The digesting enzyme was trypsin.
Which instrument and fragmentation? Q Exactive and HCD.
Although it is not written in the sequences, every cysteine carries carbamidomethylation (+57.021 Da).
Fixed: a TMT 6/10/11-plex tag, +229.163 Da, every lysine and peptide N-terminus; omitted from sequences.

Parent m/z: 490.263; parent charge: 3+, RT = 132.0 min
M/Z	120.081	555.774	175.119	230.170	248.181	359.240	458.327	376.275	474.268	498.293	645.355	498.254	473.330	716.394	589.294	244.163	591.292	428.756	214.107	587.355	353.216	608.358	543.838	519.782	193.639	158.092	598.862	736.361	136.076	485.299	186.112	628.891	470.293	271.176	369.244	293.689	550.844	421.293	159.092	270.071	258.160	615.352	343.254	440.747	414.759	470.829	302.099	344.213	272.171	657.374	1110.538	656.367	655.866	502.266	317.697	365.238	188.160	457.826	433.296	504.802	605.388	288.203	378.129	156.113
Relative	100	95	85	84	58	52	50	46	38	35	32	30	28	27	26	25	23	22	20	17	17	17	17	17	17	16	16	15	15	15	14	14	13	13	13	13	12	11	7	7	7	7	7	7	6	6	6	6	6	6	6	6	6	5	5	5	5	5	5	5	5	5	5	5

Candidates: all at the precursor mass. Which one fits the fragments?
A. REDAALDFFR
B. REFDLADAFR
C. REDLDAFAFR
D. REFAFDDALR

D. Matched b and y fragment ions: 3 for A, 3 for B, 3 for C and 12 for D.

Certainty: 99%
Ion assignments:
immonium F	120.081
y1-NH3	158.092
y1	175.119
b1++	193.639
whole tag	230.170
b2++	258.160
y2-NH3	271.176
y2	288.203
int DDA	302.099
y3	359.240
int FDD	378.129
b5++	440.747
y4	474.268
b7++	555.774
y5	589.294
b8++	591.292
b3-NH3	645.355
b4-NH3	716.394
y6	736.361
b7	1110.538